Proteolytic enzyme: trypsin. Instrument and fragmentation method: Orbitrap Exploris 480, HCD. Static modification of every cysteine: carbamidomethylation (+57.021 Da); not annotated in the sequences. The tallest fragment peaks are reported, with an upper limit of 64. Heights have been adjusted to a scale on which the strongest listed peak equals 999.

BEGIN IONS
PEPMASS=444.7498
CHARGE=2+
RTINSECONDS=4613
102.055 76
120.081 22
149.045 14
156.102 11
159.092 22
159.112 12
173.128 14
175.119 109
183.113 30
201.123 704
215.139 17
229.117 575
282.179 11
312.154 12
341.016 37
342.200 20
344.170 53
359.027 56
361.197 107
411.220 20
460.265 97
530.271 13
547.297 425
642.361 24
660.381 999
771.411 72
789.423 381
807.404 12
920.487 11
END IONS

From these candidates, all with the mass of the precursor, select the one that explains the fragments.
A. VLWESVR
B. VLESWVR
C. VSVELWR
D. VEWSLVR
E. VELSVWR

E fits best. Matches among the b and y ions: 2 for A, 5 for B, 3 for C, 4 for D and 8 for E.

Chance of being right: 0.99
Fragment assignments:
175.12,y1 +R
361.20,y2 +W
460.27,y3 +V
547.30,y4 +S
660.38,y5 +L
789.42,y6 +E
229.12,b2 +VE
342.20,b3 +L
344.17,y2-NH3
530.27,y4-NH3
771.41,y6-H2O
411.22,b4-H2O
201.12,a2
102.06,imm. E
159.09,imm. W